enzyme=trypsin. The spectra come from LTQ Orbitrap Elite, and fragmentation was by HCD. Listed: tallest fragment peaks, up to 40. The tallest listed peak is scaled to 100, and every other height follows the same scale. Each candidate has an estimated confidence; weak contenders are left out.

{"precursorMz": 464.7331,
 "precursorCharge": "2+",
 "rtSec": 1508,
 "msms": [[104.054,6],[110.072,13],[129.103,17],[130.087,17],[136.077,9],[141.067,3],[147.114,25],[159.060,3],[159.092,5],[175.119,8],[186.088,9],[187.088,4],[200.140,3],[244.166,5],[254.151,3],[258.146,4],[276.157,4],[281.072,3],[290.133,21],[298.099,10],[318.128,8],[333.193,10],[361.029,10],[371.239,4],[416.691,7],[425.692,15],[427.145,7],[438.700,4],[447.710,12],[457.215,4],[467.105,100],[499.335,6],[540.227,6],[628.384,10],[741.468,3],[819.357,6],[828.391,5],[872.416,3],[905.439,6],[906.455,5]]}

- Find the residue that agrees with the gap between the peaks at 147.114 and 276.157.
  Here the gap is 129.043, a match for glutamate (E) with its residue mass of 129.043.

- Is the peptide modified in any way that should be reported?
  Yes, as follows: carbamidomethylation on C1.

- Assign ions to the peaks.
  - 147.114: y1 +K
- 276.157: y2 +E
- 298.099: b2 +C(+57.02)H
- 427.145: b3 +E
- 540.227: b4 +L
- 129.103: y1-18
- 130.087: y1-17
- 258.146: y2-18
- 110.072: H immonium

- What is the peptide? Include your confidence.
  C(+57.02)HELIEK
Probability: 99%

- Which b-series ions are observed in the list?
  b2, b3 and b4.

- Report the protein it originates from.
  Modfp (MODF, Q5AKU8), residues 494 to 500.